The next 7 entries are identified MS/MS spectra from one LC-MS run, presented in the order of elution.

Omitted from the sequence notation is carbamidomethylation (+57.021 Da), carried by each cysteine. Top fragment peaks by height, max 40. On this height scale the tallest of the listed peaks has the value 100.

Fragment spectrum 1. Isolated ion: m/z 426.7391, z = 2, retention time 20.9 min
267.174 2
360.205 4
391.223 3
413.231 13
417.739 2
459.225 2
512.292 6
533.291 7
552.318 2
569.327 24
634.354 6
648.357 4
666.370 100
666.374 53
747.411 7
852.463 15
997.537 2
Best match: SVPGVHTR
Confidence in the match: 0.90
Mods: none | Theoretical neutral mass: 851.4613 Da | Mass error: +2.7 ppm | Intensity explained: 56% | Order not fixed by the main ion series: S1-V2, P3-G4, H6-R8
Marked peaks: {"413.231": "y3", "417.739": "parent-H2O 2+", "512.292": "y4", "648.357": "y6-H2O", "666.370": "y6", "852.463": "parent"}

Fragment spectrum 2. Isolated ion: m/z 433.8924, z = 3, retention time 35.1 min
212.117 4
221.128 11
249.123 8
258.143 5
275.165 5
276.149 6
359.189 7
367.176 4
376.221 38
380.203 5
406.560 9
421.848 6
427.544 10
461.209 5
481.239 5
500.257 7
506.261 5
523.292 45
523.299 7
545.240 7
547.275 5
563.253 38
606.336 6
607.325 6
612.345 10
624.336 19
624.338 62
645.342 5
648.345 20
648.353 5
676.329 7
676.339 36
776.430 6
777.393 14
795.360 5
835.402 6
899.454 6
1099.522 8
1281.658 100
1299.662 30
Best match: M[Oxidation]KETGLTFTQK
Confidence in the match: 0.90
Mods: oxidation on M1 | Theoretical neutral mass: 1298.6540 Da | Mass error: +1.0 ppm | Intensity explained: 41% | Order not fixed by the main ion series: M1-G5, T9-K11
Marked peaks: {"258.143": "y2-NH3", "359.189": "y3-NH3", "376.221": "y3", "506.261": "y4-NH3", "523.292": "y4", "545.240": "b5-H2O", "563.253": "b5", "606.336": "y5-H2O", "624.336": "y5", "648.345": "a6", "676.329": "b6", "776.430": "y7-H2O", "777.393": "b7", "1299.662": "parent"}

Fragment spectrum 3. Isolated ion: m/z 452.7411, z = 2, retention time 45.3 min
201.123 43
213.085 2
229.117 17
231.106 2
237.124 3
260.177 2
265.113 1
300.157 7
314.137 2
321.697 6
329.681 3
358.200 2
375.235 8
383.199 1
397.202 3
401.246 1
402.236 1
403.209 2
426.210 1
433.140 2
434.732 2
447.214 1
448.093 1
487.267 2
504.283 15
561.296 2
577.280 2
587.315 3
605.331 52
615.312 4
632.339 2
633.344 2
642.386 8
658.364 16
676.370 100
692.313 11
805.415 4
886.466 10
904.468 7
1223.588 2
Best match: DLATETVR
Confidence in the match: 0.95
Mods: none | Theoretical neutral mass: 903.4662 Da | Mass error: +1.6 ppm | Intensity explained: 76% | Order not fixed by the main ion series: D1-L2, T6-R8
Marked peaks: {"201.123": "a2", "229.117": "b2", "300.157": "b3", "329.681": "y6-H2O 2+", "375.235": "y3", "383.199": "b4-H2O", "504.283": "y4", "587.315": "y5-H2O", "605.331": "y5", "658.364": "y6-H2O", "676.370": "y6"}

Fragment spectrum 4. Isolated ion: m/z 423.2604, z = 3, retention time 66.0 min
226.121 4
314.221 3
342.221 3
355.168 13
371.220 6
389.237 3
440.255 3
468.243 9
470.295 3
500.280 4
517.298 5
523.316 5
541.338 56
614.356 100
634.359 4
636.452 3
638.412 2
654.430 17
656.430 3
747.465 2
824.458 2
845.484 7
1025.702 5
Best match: KLVEALPQEIK
Confidence in the match: 0.99
Mods: none | Theoretical neutral mass: 1266.7547 Da | Mass error: +3.6 ppm | Intensity explained: 79% | Order not fixed by the main ion series: K1-E4, E9-K11
Marked peaks: {"226.121": "internal PQ", "389.237": "y3", "468.243": "internal LPQE", "470.295": "b4", "500.280": "y4-NH3", "517.298": "y4", "523.316": "b5-H2O", "541.338": "b5", "614.356": "y5", "654.430": "b6"}

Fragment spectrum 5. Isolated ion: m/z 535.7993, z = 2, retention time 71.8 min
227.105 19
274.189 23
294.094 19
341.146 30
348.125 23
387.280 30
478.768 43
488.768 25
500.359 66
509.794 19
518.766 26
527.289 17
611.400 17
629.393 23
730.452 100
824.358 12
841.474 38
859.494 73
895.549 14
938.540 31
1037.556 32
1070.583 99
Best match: NPETELLVR
Confidence in the match: 0.99
Mods: none | Theoretical neutral mass: 1069.5768 Da | Mass error: +6.8 ppm | Intensity explained: 65% | Order not fixed by the main ion series: V8-R9
Marked peaks: {"227.105": "internal PE", "274.189": "y2", "341.146": "b3", "387.280": "y3", "478.768": "y8 2+", "500.359": "y4", "527.289": "parent-NH3 2+", "611.400": "y5-H2O", "629.393": "y5", "730.452": "y6", "841.474": "y7-H2O", "859.494": "y7", "938.540": "y8-H2O"}

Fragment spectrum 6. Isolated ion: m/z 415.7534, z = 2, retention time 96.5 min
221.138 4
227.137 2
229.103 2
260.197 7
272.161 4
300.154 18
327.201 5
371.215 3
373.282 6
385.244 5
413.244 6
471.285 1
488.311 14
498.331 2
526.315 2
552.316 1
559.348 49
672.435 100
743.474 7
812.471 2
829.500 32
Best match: SALADLLK
Confidence in the match: 0.99
Mods: none | Theoretical neutral mass: 829.4909 Da | Mass error: +1.6 ppm | Intensity explained: 72% | Order not fixed by the main ion series: L7-K8
Marked peaks: {"260.197": "y2", "272.161": "b3", "373.282": "y3", "413.244": "internal LADL", "471.285": "y4-NH3", "488.311": "y4", "559.348": "y5", "672.435": "y6", "743.474": "y7"}

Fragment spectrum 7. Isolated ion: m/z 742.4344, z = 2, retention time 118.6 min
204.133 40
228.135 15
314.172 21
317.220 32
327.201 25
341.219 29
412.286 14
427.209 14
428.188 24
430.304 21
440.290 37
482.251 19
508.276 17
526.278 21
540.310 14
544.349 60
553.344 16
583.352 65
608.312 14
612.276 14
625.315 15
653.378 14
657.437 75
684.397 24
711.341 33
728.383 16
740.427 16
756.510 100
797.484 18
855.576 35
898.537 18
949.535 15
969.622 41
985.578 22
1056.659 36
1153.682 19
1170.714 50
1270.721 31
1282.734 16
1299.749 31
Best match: ALENSNVVINLIGK
Confidence in the match: 0.99
Mods: none | Theoretical neutral mass: 1482.8406 Da | Mass error: +9.2 ppm | Intensity explained: 62% | Order not fixed by the main ion series: A1-L2, G13-K14
Marked peaks: {"204.133": "y2", "228.135": "internal IN", "314.172": "b3", "317.220": "y3", "341.219": "internal INL", "430.304": "y4", "440.290": "internal VINL", "544.349": "y5", "612.276": "b6-NH3", "657.437": "y6", "711.341": "b7-NH3", "756.510": "y7", "855.576": "y8", "969.622": "y9", "1056.659": "y10", "1153.682": "y11-NH3", "1170.714": "y11", "1282.734": "y12-NH3", "1299.749": "y12"}

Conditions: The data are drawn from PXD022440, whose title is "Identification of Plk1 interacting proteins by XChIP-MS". Sample origin: Xenopus laevis. Experimental condition: material: chromatin immunoprecipitate from sperm nuclei replicated in egg extract; extract: formaldehyde cross-linked chromatin immunoprecipitation, in-gel tryptic digest. Proteins were proteolysed with trypsin. Data acquired on TripleTOF 4600.